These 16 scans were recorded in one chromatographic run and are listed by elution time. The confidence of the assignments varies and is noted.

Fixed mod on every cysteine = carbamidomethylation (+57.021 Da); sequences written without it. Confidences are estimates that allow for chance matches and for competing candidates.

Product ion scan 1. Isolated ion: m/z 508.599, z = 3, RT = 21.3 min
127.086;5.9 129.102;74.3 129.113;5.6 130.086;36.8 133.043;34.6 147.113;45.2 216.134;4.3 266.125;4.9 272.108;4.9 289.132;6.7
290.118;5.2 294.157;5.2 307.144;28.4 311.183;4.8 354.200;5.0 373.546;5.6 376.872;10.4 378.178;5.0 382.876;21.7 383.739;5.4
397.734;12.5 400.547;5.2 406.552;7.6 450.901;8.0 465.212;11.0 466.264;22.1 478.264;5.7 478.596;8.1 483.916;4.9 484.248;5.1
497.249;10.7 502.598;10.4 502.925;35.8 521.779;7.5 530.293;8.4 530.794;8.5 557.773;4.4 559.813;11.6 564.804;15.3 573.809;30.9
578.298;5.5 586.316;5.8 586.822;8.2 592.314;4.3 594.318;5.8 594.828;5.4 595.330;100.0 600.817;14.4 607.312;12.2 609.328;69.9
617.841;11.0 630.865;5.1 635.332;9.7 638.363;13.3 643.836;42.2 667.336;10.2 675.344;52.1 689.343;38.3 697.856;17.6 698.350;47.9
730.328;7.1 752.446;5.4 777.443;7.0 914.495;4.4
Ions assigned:
| m/z | ion |
|---|---|
| 147.113 | y1 |
| 307.144 | y2 |
| 378.178 | y3 |
| 465.212 | y4 |
| 730.328 | y6 |
| 557.773 | y9^2 |
| 607.312 | y10^2 |
| 311.183 | b3 |
| 638.363 | b6 |
| 397.734 | b7^2 |
| 466.264 | b8^2 |
| 530.293 | b9^2 |
| 573.809 | b10^2 |
| 609.328 | b11^2 |
| 689.343 | b12^2 |
| 129.102 | y1-18 |
| 130.086 | y1-17 |
| 289.132 | y2-18 |
| 290.118 | y2-17 |
| 294.157 | b3-17 |
| 777.443 | b7-17 |
| 914.495 | b8-17 |
| 521.779 | b9-17^2 |
| 564.804 | b10-18^2 |
| 600.817 | b11-17^2 |
| 127.086 | a2 |
| 502.598 | prec-18^3 |
| 502.925 | prec-17^3 |
| 266.125 | HQ internal |
| 129.113 | imm. R |
| 133.043 | imm. C(cam) |
| 530.794 | b9^2+i |
Candidates, best first:
1. GPRVVERHQSACK (0.99)
Intensity explained: 56%; Protein match: Fibrinogen alpha chain (FGA, P02671); Position in protein: 36-48; Observed mass: 1522.775 Da; Residues whose order the peaks leave open: G1-R3, V5-E6

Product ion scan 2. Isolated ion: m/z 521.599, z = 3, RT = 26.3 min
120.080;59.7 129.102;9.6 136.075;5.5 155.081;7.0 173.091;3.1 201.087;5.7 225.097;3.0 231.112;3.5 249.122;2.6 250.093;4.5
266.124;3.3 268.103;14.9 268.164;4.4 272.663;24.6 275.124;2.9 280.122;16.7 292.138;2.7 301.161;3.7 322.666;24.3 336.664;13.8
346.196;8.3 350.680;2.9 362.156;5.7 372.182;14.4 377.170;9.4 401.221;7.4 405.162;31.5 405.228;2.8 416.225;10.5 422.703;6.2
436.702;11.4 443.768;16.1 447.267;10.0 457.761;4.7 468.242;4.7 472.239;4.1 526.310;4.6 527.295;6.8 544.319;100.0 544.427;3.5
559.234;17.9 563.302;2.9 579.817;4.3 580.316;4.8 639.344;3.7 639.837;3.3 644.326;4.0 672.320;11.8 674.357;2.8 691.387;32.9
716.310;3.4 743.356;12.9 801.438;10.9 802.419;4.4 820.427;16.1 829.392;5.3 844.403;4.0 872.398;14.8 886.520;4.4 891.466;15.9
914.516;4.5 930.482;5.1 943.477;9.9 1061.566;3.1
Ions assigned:
| m/z | ion |
|---|---|
| 559.234 | b5 |
| 280.122 | b5^2 |
| 672.320 | b6 |
| 336.664 | b6^2 |
| 743.356 | b7 |
| 372.182 | b7^2 |
| 844.403 | b8 |
| 422.703 | b8^2 |
| 644.326 | a6 |
Candidates, best first:
1. GDRETLATLLDACK (0.85)
2. something unlisted (0.15)
Intensity explained: 15%; Protein match: Ankyrin repeat domain-containing protein 34A (ANKRD34A, Q69YU3); Position in protein: 122-135; Observed mass: 1561.775 Da; Residues whose order the peaks leave open: G1-T5, L9-K14

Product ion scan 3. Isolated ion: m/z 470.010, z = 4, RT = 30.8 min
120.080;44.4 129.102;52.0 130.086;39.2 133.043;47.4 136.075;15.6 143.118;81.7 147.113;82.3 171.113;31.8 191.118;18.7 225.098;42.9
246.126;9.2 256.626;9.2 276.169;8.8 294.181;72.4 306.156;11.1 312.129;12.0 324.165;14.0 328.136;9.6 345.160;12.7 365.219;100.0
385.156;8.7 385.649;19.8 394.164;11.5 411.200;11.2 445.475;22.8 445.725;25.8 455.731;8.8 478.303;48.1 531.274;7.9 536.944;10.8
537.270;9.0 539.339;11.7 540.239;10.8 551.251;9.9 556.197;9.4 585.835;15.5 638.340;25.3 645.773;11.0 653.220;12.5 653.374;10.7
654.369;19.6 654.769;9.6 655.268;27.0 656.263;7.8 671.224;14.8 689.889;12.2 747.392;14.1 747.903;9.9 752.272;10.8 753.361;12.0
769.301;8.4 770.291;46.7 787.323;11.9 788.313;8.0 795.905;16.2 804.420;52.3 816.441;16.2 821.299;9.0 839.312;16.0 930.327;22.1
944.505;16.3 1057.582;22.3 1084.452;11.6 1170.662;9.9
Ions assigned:
| m/z | ion |
|---|---|
| 147.113 | y1 |
| 539.339 | y4 |
| 653.374 | y5 |
| 816.441 | y6 |
| 944.505 | y7 |
| 1057.582 | y8 |
| 1170.662 | y9 |
| 585.835 | y9^2 |
| 654.369 | y10^2 |
| 689.889 | y11^2 |
| 747.392 | y12^2 |
| 804.420 | y13^2 |
| 171.113 | b2 |
| 129.102 | y1-18 |
| 130.086 | y1-17 |
| 795.905 | y13-17^2 |
| 143.118 | a2 |
| 136.075 | imm. Y |
Candidates, best first:
1. VAVNDAHLLQYNHRVK (0.99)
Intensity explained: 37%; Protein match: Galectin-3 (LGALS3, P17931); Position in protein: 211-226; Observed mass: 1876.011 Da; Residues whose order the peaks leave open: V1-A2, H13-V15

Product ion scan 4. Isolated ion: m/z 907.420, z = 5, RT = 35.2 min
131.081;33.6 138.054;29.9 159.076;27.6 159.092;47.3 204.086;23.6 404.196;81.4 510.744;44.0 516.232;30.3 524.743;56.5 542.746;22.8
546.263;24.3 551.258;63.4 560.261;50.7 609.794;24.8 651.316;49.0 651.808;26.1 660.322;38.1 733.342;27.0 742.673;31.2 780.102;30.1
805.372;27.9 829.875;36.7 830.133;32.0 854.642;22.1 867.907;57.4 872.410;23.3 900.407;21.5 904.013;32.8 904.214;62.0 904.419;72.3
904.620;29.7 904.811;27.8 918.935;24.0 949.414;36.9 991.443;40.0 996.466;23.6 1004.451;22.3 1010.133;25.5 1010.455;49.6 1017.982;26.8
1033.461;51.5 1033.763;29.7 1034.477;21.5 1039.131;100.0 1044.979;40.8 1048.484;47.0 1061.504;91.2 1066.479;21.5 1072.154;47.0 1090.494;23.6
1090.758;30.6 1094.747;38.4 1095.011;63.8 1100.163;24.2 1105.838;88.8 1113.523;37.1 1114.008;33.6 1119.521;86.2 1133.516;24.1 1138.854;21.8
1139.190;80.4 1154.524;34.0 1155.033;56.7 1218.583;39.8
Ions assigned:
| m/z | ion |
|---|---|
| 404.196 | y3 |
| 551.258 | y4 |
| 867.907 | y14^2 |
| 1017.982 | y17^2 |
| 1061.504 | y18^2 |
| 1154.524 | y19^2 |
| 1010.133 | y25^3 |
| 1039.131 | y26^3 |
| 1072.154 | y27^3 |
| 1105.838 | y28^3 |
| 1138.854 | y29^3 |
| 159.076 | b2 |
| 949.414 | b9 |
| 1048.484 | b10 |
| 524.743 | b10^2 |
| 1119.521 | b11 |
| 560.261 | b11^2 |
| 1218.583 | b12 |
| 609.794 | b12^2 |
| 660.322 | b13^2 |
| 1044.979 | b20^2 |
| 1113.523 | b21^2 |
| 742.673 | b21^3 |
| 516.232 | b10-17^2 |
| 651.316 | b13-18^2 |
| 651.808 | b13-17^2 |
| 131.081 | a2 |
| 904.013 | prec-17^5 |
| 159.092 | imm. W |
| 904.214 | prec-17^5+i |
| 904.419 | prec-17^5+2i |
| 904.620 | prec-17^5+3i |
| 1139.190 | y29^3+i |
| 1155.033 | y19^2+i |
Candidates, best first:
1. GTGENYRGNVAVTVSGHTCQHWSAQTPHTHNRTPENFPCK (0.90)
Intensity explained: 65%; Protein match: Plasminogen (PLG, P00747); Position in protein: 278-317; Observed mass: 4532.064 Da; Residues whose order the peaks leave open: G1-T2, G3-N9, G16-Q20, A24-T26, P27-N36, P38-K40

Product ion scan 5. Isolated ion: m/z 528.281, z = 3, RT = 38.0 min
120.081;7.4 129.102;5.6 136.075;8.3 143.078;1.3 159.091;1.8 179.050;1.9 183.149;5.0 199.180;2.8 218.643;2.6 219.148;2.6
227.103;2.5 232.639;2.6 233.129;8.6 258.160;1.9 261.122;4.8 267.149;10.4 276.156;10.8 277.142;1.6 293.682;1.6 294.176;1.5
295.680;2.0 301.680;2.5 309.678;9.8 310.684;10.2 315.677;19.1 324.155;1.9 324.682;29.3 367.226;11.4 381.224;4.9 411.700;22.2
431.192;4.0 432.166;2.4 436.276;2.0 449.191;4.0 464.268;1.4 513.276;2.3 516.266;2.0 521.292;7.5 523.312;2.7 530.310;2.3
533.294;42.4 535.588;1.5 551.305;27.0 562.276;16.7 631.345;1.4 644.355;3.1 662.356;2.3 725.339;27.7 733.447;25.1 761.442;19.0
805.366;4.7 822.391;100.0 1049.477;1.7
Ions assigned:
| m/z | ion |
|---|---|
| 276.156 | y2 |
| 533.294 | y4 |
| 267.149 | y4^2 |
| 822.391 | y7 |
| 411.700 | y7^2 |
| 562.276 | y10^2 |
| 761.442 | b7 |
| 381.224 | b7^2 |
| 129.102 | y1-18 |
| 516.266 | y4-17 |
| 805.366 | y7-17 |
| 258.160 | b2-18 |
| 120.081 | imm. F |
Candidates, best first:
1. KFLASLTDSSEKEK (0.45)
2. something unlisted (0.55)
Observed mass: 1581.821 Da

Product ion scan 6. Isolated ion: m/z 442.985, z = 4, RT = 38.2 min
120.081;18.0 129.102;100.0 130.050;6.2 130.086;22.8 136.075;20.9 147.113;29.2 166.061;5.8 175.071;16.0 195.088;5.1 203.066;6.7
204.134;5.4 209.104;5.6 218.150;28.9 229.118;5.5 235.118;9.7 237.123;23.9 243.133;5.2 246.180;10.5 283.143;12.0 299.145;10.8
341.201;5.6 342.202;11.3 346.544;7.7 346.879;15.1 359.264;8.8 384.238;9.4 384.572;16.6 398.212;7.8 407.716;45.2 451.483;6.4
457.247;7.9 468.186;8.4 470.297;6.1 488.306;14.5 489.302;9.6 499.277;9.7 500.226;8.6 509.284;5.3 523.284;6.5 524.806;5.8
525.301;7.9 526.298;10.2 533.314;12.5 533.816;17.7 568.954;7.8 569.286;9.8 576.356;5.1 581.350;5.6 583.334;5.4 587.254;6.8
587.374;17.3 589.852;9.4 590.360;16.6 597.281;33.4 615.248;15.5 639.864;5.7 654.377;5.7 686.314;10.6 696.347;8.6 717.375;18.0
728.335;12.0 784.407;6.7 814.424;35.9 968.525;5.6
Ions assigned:
| m/z | ion |
|---|---|
| 147.113 | y1 |
| 218.150 | y2 |
| 717.375 | y6 |
| 814.424 | y7 |
| 407.716 | y7^2 |
| 457.247 | y8^2 |
| 499.277 | y13^3 |
| 203.066 | b2 |
| 468.186 | b5 |
| 615.248 | b6 |
| 728.335 | b7 |
| 129.102 | y1-18 |
| 130.086 | y1-17 |
| 175.071 | a2 |
| 587.254 | a6 |
| 500.226 | PRMD internal |
| 597.281 | PPRMD internal |
| 120.081 | imm. F |
Candidates, best first:
1. DSAHGFLKVPPRMDAK (0.99)
Intensity explained: 50%; Protein match: Serotransferrin (TF, P02787); Position in protein: 316-331; Observed mass: 1767.911 Da; Residues whose order the peaks leave open: D1-S2, H4-G5, P11-D14

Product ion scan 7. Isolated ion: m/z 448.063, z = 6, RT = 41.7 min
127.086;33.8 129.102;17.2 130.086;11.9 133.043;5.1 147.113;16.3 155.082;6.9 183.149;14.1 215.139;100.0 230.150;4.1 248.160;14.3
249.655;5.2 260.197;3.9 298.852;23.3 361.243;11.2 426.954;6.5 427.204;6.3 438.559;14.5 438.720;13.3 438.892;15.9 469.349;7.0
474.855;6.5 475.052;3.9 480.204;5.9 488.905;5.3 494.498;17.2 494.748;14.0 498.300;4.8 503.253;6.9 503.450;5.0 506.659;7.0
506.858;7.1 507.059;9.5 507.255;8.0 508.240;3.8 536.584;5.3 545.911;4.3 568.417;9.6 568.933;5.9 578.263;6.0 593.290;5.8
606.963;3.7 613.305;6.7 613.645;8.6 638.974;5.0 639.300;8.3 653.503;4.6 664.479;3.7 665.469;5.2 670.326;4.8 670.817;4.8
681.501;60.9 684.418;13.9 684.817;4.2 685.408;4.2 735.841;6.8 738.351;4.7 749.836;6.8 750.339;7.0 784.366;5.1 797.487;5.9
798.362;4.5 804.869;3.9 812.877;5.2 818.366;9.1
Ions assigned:
| m/z | ion |
|---|---|
| 147.113 | y1 |
| 248.160 | y2 |
| 361.243 | y3 |
| 498.300 | y4 |
| 249.655 | y4^2 |
| 797.487 | y7 |
| 298.852 | y8^3 |
| 613.305 | y16^3 |
| 438.559 | y22^6 |
| 155.082 | b2 |
| 129.102 | y1-18 |
| 130.086 | y1-17 |
| 230.150 | y2-18 |
| 818.366 | b14-17^2 |
| 127.086 | a2 |
| 480.204 | CYR internal |
| 133.043 | imm. C(cam) |
| 613.645 | y16^3+i |
Candidates, best first:
1. GPCYRLVSSGRQCMHPLSVHLTK (0.90)
Intensity explained: 31%; Protein match: Latent-transforming growth factor beta-binding protein 1 (LTBP1, Q14766); Position in protein: 677-699; Observed mass: 2682.334 Da; Residues whose order the peaks leave open: C3-V7, S8-H15, L17-V19

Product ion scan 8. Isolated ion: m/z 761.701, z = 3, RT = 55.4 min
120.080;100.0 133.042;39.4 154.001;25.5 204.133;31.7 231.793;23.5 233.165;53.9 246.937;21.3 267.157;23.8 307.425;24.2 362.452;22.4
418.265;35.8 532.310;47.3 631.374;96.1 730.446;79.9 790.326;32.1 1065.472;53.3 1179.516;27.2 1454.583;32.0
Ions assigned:
| m/z | ion |
|---|---|
| 204.133 | y2 |
| 418.265 | y4 |
| 532.310 | y5 |
| 631.374 | y6 |
| 730.446 | y7 |
| 1065.472 | b9 |
| 1179.516 | b10 |
| 1454.583 | b12 |
| 233.165 | a2 |
| 120.080 | imm. F |
| 133.042 | imm. C(cam) |
Candidates, best first:
1. FLCRQSSGENCDVVVNTLGK (0.90)
Intensity explained: 78%; Protein match: Polymeric immunoglobulin receptor (PIGR, P01833); Position in protein: 269-288; Observed mass: 2282.081 Da; Residues whose order the peaks leave open: F1-E9, C11-D12, T17-L18, G19-K20

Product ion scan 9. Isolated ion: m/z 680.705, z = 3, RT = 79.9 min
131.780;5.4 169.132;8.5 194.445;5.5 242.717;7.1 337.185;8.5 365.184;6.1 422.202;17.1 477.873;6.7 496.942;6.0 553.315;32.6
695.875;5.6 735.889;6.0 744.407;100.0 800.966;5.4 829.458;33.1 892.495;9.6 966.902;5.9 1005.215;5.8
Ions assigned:
| m/z | ion |
|---|---|
| 892.495 | y10 |
| 553.315 | y12^2 |
| 695.875 | y15^2 |
| 744.407 | y16^2 |
| 829.458 | y18^2 |
| 735.889 | y16-17^2 |
| 365.184 | b4-18 |
| 422.202 | b5-18 |
Candidates, best first:
1. EGPVGLPGIDGRPGPIGPAGAR (0.60)
2. something unlisted (0.40)
Observed mass: 2039.093 Da

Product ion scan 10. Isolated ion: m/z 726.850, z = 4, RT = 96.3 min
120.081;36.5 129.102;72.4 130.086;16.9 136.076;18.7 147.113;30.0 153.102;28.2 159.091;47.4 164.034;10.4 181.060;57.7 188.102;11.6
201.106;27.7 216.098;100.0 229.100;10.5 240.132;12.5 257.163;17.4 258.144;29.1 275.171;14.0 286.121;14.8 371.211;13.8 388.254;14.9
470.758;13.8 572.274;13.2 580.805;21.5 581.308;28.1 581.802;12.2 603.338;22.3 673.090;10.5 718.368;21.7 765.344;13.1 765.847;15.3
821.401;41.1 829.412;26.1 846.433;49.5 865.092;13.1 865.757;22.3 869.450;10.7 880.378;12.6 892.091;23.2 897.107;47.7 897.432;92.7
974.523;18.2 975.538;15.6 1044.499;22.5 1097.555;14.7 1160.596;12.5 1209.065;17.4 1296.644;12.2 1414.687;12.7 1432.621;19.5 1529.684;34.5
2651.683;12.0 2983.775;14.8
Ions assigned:
| m/z | ion |
|---|---|
| 147.113 | y1 |
| 275.171 | y2 |
| 388.254 | y3 |
| 603.338 | y5 |
| 718.368 | y6 |
| 846.433 | y7 |
| 974.523 | y8 |
| 1160.596 | y9 |
| 580.805 | y9^2 |
| 1296.644 | y21^2 |
| 897.107 | y22^3 |
| 216.098 | b2 |
| 129.102 | y1-18 |
| 130.086 | y1-17 |
| 257.163 | y2-18 |
| 258.144 | y2-17 |
| 829.412 | y7-17 |
| 1044.499 | y17-17^2 |
| 188.102 | a2 |
| 286.121 | PMG internal |
| 159.091 | imm. W |
| 581.308 | y9^2+i |
Candidates, best first:
1. SQPMGLWRQVEGMEDWKQDSQLQK (0.90)
Intensity explained: 50%; Protein match: Zinc-alpha-2-glycoprotein (AZGP1, P25311); Position in protein: 68-91; Observed mass: 2903.371 Da; Residues whose order the peaks leave open: S1-Q2, M4-D15, S20-Q21

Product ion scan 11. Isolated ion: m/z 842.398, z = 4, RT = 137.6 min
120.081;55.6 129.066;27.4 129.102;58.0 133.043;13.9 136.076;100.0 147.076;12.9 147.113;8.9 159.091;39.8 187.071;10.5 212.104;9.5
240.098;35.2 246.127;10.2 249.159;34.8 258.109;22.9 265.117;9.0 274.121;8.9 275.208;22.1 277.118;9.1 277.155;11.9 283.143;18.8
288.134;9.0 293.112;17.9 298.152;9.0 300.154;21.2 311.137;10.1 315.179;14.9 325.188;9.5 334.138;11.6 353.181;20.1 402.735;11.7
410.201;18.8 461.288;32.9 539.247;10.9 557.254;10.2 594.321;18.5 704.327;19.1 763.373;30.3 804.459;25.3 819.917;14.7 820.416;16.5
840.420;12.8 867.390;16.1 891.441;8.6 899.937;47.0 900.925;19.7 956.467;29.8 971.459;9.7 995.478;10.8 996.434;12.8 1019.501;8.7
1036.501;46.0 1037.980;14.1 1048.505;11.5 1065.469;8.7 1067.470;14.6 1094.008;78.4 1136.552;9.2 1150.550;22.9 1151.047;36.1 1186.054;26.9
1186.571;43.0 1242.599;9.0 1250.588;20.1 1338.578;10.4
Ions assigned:
| m/z | ion |
|---|---|
| 147.113 | y1 |
| 275.208 | y2 |
| 461.288 | y3 |
| 840.420 | y6 |
| 971.459 | y7 |
| 763.373 | y12^2 |
| 819.917 | y13^2 |
| 899.937 | y14^2 |
| 956.467 | y15^2 |
| 1036.501 | y16^2 |
| 1094.008 | y17^2 |
| 1150.550 | y18^2 |
| 1186.054 | y19^2 |
| 1250.588 | y20^2 |
| 258.109 | b2 |
| 557.254 | b5 |
| 704.327 | b6 |
| 867.390 | b7 |
| 996.434 | b8 |
| 1067.470 | b9 |
| 129.102 | y1-18 |
| 240.098 | b2-18 |
| 353.181 | b3-18 |
| 410.201 | b4-18 |
| 539.247 | b5-18 |
| 187.071 | GE internal |
| 246.127 | CL-28 internal |
| 265.117 | YT internal |
| 274.121 | CL internal |
| 277.118 | EF internal |
| 283.143 | FY-28 internal |
| 293.112 | YE internal |
| 300.154 | LGE internal |
| 311.137 | FY internal |
| 315.179 | WK internal |
| 334.138 | GEF internal |
| 120.081 | imm. F |
| 133.043 | imm. C(cam) |
| 136.076 | imm. Y |
| 159.091 | imm. W |
| 820.416 | y13^2+i |
| 1151.047 | y18^2+i |
Candidates, best first:
1. EQLGEFYEALDCLCIPRSDVMYTDWKK (0.99)
Intensity explained: 76%; Protein match: Alpha-1-acid glycoprotein 2 (ORM2, P19652); Position in protein: 154-180; Observed mass: 3365.563 Da; Residues whose order the peaks leave open: E1-Q2, L3-E5, P16-V20, Y22-D24

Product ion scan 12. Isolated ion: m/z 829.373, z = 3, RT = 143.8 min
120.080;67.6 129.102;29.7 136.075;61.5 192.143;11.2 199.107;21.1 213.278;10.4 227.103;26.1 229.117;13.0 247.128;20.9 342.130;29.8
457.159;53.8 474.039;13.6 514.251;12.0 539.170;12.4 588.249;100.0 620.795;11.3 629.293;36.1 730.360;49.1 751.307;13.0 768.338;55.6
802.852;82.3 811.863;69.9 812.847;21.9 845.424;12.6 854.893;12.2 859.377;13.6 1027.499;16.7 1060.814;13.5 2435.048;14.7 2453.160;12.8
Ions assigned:
| m/z | ion |
|---|---|
| 247.128 | y2 |
| 588.249 | y5 |
| 751.307 | y6 |
| 730.360 | b6 |
| 1027.499 | b9 |
| 514.251 | b9^2 |
| 629.293 | b11^2 |
| 768.338 | b13^2 |
| 811.863 | b14^2 |
| 229.117 | y2-18 |
| 802.852 | b14-18^2 |
| 199.107 | PE-28 internal |
| 227.103 | PE internal |
| 342.130 | PED internal |
| 136.075 | imm. Y |
Candidates, best first:
1. (pyro)-QVRPEHPAETEYDSLYPEDDL (0.90)
Intensity explained: 66%; Protein match: Fibrinogen gamma chain (FGG, P02679); Position in protein: 433-453; Observed mass: 2485.097 Da; Residues whose order the peaks leave open: Q1-H6, P7-E9, T10-E11, Y12-D13, P17-D19, D20-L21

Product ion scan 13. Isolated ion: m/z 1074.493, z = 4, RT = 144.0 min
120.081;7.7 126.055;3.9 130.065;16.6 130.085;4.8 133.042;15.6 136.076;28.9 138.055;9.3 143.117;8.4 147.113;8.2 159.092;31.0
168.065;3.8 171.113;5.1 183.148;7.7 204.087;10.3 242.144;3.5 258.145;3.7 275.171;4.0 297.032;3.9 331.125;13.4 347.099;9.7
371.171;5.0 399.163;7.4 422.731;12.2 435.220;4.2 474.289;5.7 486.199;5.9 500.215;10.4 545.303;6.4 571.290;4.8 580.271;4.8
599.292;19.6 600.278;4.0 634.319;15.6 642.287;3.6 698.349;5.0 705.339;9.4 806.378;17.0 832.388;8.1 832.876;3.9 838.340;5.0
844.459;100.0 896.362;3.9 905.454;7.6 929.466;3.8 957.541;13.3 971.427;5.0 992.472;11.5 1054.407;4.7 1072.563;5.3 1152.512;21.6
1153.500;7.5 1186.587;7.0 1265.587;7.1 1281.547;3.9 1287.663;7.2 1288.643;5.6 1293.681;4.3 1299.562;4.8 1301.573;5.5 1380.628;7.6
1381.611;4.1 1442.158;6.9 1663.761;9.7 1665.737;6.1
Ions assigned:
| m/z | ion |
|---|---|
| 147.113 | y1 |
| 474.289 | y4 |
| 634.319 | y5 |
| 844.459 | y7 |
| 422.731 | y7^2 |
| 957.541 | y8 |
| 1072.563 | y9 |
| 1287.663 | y11 |
| 1442.158 | y24^2 |
| 171.113 | b2 |
| 435.220 | b4 |
| 838.340 | b7 |
| 1299.562 | b11 |
| 130.085 | y1-17 |
| 1281.547 | b11-18 |
| 143.117 | a2 |
| 331.125 | TND internal |
| 371.171 | PIC internal |
| 500.215 | PICE internal |
| 698.349 | PICEVV internal |
| 133.042 | imm. C(cam) |
| 136.076 | imm. Y |
| 159.092 | imm. W |
Candidates, best first:
1. AVYTCNEGYQLLGEINYRECDTDGWTNDIPICEVVK (0.90)
Intensity explained: 51%; Protein match: Complement factor H (CFH, P08603); Position in protein: 110-145; Observed mass: 4293.943 Da; Residues whose order the peaks leave open: A1-V2, Y3-T4, C5-E7, G8-L11, G13-W25, T26-N27, P30-I31, E33-V35

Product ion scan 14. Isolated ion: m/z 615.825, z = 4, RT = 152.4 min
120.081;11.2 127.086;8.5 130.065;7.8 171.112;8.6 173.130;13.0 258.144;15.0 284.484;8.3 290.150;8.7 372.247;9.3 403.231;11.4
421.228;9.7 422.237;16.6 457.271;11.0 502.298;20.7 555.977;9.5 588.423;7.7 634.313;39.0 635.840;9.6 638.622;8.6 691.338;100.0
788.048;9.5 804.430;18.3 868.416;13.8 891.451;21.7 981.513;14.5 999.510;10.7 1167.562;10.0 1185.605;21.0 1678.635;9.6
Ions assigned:
| m/z | ion |
|---|---|
| 422.237 | y3 |
| 634.313 | y5 |
| 691.338 | y6 |
| 804.430 | y7 |
| 891.451 | y8 |
| 999.510 | b8 |
| 1185.605 | b10 |
| 258.144 | y2-17 |
| 868.416 | b7-18 |
| 981.513 | b8-18 |
| 1167.562 | b10-18 |
| 171.112 | GL internal |
| 120.081 | imm. F |
Candidates, best first:
1. EAELRTWIEGLTGLSIGPDFQK (0.90)
Intensity explained: 65%; Protein match: Calponin-2 (CNN2, Q99439); Position in protein: 31-52; Observed mass: 2459.271 Da; Residues whose order the peaks leave open: E1-I8, E9-G10, L11-L14, P18-D19, F20-K22

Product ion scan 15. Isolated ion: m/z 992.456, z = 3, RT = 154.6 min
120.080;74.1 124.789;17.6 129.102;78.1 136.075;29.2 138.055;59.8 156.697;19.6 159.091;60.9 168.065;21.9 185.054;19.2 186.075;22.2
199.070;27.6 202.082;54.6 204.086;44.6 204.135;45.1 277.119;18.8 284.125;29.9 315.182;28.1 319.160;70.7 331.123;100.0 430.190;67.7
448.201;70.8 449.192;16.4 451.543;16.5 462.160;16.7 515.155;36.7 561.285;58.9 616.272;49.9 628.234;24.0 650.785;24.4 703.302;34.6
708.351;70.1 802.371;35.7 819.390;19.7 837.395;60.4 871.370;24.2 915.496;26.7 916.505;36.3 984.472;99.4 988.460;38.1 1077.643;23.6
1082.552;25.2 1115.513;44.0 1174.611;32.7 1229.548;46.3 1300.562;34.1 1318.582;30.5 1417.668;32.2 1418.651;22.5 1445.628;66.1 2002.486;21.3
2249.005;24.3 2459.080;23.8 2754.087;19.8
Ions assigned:
| m/z | ion |
|---|---|
| 204.135 | y2 |
| 319.160 | y3 |
| 448.201 | y4 |
| 561.285 | y5 |
| 708.351 | y6 |
| 837.395 | y7 |
| 984.472 | y8 |
| 1115.513 | y9 |
| 1229.548 | y10 |
| 1445.628 | y12 |
| 202.082 | b2 |
| 331.123 | b3 |
| 430.190 | b4 |
| 616.272 | b5 |
| 1318.582 | b11 |
| 129.102 | y1-18 |
| 819.390 | y7-18 |
| 185.054 | b2-17 |
| 1300.562 | b11-18 |
| 650.785 | b11-18^2 |
| 277.119 | FE internal |
| 315.182 | WK internal |
| 120.080 | imm. F |
| 159.091 | imm. W |
Candidates, best first:
1. SNEVWKWEDGSVISENMFEFLEDGK (0.99)
Intensity explained: 62%; Protein match: C-type lectin domain family 1 member B (CLEC1B, Q9P126); Position in protein: 166-190; Observed mass: 2974.346 Da; Residues whose order the peaks leave open: S1-N2, K6-S11, V12-I13, S14-E15, G24-K25

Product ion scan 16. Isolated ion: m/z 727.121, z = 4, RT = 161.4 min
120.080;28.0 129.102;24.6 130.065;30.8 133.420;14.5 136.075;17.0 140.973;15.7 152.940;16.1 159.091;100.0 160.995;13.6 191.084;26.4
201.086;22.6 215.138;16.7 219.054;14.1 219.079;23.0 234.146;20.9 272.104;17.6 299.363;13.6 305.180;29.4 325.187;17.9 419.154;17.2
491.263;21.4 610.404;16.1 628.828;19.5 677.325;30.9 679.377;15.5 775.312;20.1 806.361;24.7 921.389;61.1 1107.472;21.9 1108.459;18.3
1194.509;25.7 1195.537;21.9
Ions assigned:
| m/z | ion |
|---|---|
| 234.146 | y2 |
| 305.180 | y3 |
| 491.263 | y4 |
| 677.325 | y6 |
| 806.361 | y7 |
| 921.389 | y8 |
| 1107.472 | y9 |
| 1194.509 | y10 |
| 219.079 | b2 |
| 419.154 | b4 |
| 628.828 | b11^2 |
| 129.102 | y1-18 |
| 272.104 | b3-18 |
| 191.084 | a2 |
| 201.086 | AE internal |
| 215.138 | LT internal |
| 159.091 | imm. W |
Candidates, best first:
1. MSAEINEIIRVLQLTSWDEDAWASK (0.90)
Intensity explained: 65%; Protein match: Vinculin (VCL, P18206); Position in protein: 237-261; Observed mass: 2904.455 Da; Residues whose order the peaks leave open: M1-S2, A3-E4, I5-V11, L12-T15, D20-A21, S24-K25

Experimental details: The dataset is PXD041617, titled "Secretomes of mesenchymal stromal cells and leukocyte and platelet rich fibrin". Sample source (organism): Homo sapiens. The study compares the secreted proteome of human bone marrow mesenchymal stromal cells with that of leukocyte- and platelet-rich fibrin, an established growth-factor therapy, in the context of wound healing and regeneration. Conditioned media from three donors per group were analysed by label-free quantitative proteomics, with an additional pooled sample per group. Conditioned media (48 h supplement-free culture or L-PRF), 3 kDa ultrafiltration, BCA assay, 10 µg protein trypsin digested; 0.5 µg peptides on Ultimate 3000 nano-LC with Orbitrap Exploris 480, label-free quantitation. Sample details: material: L-PRF conditioned medium; extract: conditioned medium, 3 kDa ultrafiltration. Protease: trypsin. Fragmentation: HCD.